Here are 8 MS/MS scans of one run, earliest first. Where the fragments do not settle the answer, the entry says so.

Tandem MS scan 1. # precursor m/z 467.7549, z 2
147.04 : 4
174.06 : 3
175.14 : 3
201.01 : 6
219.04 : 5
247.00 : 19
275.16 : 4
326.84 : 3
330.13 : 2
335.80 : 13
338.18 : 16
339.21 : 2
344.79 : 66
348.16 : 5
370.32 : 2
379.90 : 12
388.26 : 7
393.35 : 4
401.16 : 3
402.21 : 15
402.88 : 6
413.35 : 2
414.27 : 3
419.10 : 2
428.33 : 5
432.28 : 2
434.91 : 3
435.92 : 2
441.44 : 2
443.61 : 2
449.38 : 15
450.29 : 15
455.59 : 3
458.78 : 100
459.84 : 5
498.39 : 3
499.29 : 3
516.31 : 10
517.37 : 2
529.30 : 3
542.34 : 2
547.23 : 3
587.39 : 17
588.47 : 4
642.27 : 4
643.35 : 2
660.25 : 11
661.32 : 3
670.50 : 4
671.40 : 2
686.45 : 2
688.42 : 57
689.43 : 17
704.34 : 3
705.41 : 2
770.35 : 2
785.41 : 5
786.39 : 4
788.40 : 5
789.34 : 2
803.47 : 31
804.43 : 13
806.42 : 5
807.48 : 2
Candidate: MDTAQLKK - confident, 99%
Share of listed intensity explained: 76% | Order taken from the database: none
Peak identities: 458.78 precursor-18(2+) | 344.79 y6(2+) | 688.42 y6 | 803.47 y7 | 247.00 b2 | 689.43 y6 iso1 | 587.39 y5 | 402.21 y7(2+) | 335.80 y6-18(2+) | 804.43 y7 iso1 | 660.25 b6 | 516.31 y4 | 388.26 y3 | 348.16 b3 | 788.40 b7 | 219.04 a2 | 785.41 y7-18 | 588.47 y5 iso1 | 147.04 y1 | 275.16 y2 | 642.27 b6-18 | 670.50 y6-18 | 547.23 b5 | 499.29 y4-17 | 661.32 b6 iso1 | 401.16 b4-18 | 789.34 b7 iso1 | 419.10 b4 | 517.37 y4 iso1 | 370.32 y3-18 | 770.35 b7-18 | 330.13 b3-18

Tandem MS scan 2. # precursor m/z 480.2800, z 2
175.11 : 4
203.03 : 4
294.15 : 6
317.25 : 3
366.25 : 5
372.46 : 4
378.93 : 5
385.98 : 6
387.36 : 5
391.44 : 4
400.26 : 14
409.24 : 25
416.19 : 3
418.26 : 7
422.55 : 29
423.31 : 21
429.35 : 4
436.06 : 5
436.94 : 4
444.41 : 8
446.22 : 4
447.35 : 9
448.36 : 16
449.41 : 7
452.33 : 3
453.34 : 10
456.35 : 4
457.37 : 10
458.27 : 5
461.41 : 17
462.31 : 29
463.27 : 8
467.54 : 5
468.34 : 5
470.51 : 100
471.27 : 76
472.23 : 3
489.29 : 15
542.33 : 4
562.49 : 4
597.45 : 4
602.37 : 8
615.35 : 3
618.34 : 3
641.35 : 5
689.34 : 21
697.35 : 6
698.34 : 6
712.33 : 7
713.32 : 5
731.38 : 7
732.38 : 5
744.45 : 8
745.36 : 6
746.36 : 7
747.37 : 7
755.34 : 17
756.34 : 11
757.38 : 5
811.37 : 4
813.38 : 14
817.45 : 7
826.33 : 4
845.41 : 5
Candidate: AAQSLATGIK - confident, 99%
Share of listed intensity explained: 18% | Order taken from the database: G8-I9
Peak identities: 409.24 y8(2+) | 689.34 y7 | 489.29 y5 | 813.38 b9 | 400.26 y4-18 or y8-18(2+) | 602.37 y6 | 817.45 y8 | 418.26 y4 | 542.33 b6 | 615.35 a7 | 317.25 y3

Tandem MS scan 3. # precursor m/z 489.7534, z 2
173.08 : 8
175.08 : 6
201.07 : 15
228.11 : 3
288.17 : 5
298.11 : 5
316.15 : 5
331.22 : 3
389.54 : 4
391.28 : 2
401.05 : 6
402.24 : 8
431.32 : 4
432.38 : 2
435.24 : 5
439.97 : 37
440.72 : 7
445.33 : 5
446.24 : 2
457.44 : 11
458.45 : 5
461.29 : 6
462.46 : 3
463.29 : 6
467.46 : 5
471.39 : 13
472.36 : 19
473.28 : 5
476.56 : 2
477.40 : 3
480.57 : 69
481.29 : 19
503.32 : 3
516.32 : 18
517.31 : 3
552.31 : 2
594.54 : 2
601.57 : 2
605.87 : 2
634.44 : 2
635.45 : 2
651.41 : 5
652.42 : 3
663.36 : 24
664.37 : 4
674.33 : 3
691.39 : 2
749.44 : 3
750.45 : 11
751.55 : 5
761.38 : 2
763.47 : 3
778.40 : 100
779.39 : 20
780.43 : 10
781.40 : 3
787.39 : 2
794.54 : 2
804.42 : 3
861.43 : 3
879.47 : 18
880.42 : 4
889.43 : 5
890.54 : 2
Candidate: VTDFNNIR - confident, 98%
Share of listed intensity explained: 65% | Order taken from the database: none
Peak identities: 778.40 y6 | 480.57 precursor-18(2+) | 439.97 y7(2+) | 663.36 y5 | 779.39 y6 iso1 | 516.32 y4 | 879.47 y7 | 201.07 b2 | 402.24 y3 | 173.08 a2 | 175.08 y1 | 463.29 b4 | 316.15 b3 | 435.24 a4 | 298.11 b3-18 | 664.37 y5 iso1 | 880.42 y7 iso1 | 804.42 b7 | 674.33 b6-17 | 517.31 y4 iso1 | 861.43 y7-18 | 691.39 b6 | 787.39 b7-17 | 761.38 y6-17

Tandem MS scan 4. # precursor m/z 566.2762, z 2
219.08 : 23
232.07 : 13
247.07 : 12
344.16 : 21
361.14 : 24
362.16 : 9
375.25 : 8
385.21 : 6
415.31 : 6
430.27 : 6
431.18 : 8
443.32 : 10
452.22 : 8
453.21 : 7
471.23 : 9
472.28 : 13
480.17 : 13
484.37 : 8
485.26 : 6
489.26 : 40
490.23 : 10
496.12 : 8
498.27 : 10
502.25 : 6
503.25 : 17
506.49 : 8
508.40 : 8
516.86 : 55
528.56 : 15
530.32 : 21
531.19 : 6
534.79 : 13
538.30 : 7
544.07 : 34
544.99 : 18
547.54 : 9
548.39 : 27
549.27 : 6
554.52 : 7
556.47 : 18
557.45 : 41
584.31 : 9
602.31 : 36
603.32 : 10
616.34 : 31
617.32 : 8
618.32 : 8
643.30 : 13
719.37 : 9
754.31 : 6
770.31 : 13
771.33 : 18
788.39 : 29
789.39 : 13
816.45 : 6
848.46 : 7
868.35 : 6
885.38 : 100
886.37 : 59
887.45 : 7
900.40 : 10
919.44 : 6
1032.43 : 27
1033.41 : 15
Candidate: none found

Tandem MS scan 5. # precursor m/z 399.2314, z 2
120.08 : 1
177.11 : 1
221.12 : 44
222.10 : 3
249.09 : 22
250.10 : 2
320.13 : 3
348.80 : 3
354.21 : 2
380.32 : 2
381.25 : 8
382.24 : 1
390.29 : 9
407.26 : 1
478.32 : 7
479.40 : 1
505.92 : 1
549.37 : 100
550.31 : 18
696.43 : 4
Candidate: FTAAIFK - likely, 65%
Peak identities: 549.37 y5 | 221.12 a2 | 249.09 b2 | 550.31 y5 iso1 | 478.32 y4 | 320.13 b3 | 407.26 y3 | 479.40 y4 iso1

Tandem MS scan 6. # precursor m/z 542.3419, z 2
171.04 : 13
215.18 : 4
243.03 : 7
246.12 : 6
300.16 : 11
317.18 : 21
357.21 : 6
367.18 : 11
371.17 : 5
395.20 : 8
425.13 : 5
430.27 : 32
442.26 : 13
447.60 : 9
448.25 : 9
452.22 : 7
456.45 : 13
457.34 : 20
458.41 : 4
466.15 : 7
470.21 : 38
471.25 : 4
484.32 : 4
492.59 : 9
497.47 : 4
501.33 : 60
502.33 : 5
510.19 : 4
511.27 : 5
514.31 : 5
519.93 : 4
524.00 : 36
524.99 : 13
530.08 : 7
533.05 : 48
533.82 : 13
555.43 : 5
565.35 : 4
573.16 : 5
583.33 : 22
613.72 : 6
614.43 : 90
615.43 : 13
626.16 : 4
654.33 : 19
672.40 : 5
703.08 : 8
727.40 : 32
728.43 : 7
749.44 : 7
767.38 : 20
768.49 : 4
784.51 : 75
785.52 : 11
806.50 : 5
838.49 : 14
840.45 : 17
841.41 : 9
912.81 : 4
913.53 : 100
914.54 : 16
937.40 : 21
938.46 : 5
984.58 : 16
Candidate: unknown

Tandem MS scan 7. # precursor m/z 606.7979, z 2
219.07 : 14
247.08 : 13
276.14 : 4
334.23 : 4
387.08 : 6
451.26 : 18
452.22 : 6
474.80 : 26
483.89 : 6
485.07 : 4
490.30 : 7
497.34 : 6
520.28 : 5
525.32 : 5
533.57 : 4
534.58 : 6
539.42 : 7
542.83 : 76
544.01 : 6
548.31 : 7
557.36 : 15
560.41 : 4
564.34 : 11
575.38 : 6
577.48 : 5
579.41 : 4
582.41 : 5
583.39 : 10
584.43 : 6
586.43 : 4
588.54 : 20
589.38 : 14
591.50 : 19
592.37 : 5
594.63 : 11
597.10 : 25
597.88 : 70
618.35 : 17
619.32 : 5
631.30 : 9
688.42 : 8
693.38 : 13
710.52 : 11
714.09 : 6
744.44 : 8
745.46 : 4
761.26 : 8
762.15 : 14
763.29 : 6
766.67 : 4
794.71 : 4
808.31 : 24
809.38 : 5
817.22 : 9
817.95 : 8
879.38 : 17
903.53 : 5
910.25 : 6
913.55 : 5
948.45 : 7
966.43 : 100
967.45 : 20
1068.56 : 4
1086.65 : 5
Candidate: VFSADEIFER - confident, 98%
Share of listed intensity explained: 50% | Order taken from the database: F8-R10
Peak identities: 966.43 y8 | 597.88 precursor-18(2+) | 474.80 y8-18(2+) | 808.31 y6 | 967.45 y8 iso1 | 451.26 y3 | 879.38 y7 | 557.36 y9(2+) | 219.07 a2 | 247.08 b2 | 693.38 y5 | 564.34 y4 | 631.30 b6-18 | 744.44 b7-18 | 948.45 y8-18 | 452.22 y3 iso1 | 483.89 y8(2+) | 387.08 b4-18 | 809.38 y6 iso1 | 520.28 b5 | 334.23 b3 | 745.46 b7-18 iso1

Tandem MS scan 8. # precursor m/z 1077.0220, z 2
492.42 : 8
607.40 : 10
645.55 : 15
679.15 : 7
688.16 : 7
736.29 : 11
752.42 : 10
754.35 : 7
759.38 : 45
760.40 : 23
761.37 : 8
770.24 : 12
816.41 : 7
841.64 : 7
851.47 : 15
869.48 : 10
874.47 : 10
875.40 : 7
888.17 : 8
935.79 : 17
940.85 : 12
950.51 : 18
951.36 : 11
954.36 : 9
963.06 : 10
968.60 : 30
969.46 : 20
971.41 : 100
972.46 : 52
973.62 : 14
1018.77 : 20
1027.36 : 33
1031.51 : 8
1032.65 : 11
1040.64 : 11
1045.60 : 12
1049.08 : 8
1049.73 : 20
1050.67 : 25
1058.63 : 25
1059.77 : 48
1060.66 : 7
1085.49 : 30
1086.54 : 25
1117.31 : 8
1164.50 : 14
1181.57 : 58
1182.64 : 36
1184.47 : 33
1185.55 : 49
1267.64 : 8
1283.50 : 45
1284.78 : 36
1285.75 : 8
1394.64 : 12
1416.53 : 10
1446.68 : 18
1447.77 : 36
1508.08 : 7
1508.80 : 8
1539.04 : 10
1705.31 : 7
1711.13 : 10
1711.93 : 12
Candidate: no reliable match

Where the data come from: Digestion enzyme: trypsin. Instrument and fragmentation method: LTQ Orbitrap Velos, CID. Fragment masses are of low resolution, good to about 0.5 m/z.